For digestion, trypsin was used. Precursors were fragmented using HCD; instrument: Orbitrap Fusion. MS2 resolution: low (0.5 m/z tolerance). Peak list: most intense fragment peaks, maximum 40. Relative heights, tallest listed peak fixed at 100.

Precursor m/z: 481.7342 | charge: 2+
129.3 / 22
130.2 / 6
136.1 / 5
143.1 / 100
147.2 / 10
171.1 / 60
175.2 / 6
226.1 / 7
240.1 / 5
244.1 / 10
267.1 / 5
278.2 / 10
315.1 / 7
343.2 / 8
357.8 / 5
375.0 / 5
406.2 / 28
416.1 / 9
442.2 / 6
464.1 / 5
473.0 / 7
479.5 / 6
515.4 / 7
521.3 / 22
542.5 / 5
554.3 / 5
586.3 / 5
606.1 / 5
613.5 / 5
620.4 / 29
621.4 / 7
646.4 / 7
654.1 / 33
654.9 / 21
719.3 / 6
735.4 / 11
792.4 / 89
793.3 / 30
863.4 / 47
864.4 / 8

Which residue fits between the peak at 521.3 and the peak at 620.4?
The separation is 99.1, consistent with valine (V) at residue mass 99.1.

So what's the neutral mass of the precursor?
The m/z less the proton mass (1.00728), all multiplied by 2, is 961.454 Da.

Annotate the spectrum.
147.2: y1
278.2: y2
406.2: y4
521.3: y5
620.4: y6
735.4: y7
792.4: y8
863.4: y9
171.1: b2
343.2: b4
442.2: b5
129.3: y1-H2O
143.1: a2
586.3: a7
621.4: y6 M+1
793.3: y8 M+1
864.4: y9 M+1

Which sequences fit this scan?
VAGDVDGAMK
Estimated confidence: very strong

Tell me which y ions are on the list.
y1, y2, y4, y5, y6, y7, y8 and y9.

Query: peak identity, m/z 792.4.
You are looking at y8 at m/z 792.4, which corresponds to the last 8 residues (GDVDGAMK), charge 1+.

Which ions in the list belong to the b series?
b2, b4 and b5.